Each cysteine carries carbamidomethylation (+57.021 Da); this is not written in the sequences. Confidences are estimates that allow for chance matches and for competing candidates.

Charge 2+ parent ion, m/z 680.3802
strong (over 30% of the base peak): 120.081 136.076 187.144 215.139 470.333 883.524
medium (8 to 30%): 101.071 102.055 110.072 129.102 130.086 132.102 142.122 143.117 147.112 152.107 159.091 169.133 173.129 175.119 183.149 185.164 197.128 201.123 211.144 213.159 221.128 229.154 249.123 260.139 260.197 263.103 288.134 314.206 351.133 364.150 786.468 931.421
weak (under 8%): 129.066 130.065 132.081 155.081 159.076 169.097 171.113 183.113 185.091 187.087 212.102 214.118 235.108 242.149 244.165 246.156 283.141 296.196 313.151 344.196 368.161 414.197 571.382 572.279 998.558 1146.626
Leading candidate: LTFDPSQTPIIK
Posterior probability: 99%
Lower-ranked matches: none
Elemental formula: C63H102N14O19 | Mass error: +0.9 ppm | Taxon: Danio rerio | Precursor neutral mass: 1358.746 Da
Fragment annotation: 101.07: immonium Q; 120.08: immonium F; 129.10: y1-H2O; 130.09: y1-NH3; 147.11: y1; 187.14: a2; 197.13: b2-H2O; 215.14: b2; 260.20: y2; 313.15: internal PSQ; 344.20: b3-H2O; 364.15: internal TFD; 414.20: internal PSQT; 470.33: y4; 571.38: y5; 786.47: y7; 883.52: y8; 998.56: y9

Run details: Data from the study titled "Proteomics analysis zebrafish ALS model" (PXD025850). organism=Danio rerio. Proteolysis was carried out with trypsin. Spectra were acquired on Q Exactive.